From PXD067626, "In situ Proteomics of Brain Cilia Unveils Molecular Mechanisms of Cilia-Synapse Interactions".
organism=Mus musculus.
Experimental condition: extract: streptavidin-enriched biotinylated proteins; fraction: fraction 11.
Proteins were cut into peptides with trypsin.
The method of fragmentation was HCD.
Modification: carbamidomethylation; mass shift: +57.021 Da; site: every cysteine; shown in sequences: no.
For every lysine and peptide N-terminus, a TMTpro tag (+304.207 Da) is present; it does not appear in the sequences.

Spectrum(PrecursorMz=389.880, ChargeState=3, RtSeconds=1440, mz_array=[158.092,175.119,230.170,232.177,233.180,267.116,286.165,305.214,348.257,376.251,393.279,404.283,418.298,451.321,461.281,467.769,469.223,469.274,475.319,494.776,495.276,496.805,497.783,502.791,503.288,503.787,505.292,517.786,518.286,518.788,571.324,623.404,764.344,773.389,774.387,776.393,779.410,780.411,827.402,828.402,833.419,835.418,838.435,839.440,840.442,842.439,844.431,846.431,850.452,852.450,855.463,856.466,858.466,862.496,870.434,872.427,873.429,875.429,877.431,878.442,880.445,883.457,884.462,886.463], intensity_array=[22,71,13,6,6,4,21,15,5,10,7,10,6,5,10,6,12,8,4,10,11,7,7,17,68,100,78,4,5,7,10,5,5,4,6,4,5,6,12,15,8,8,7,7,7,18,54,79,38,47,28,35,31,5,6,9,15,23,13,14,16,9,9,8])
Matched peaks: nothing assigned
Match: no reliable match
Observed mass: 1166.618 Da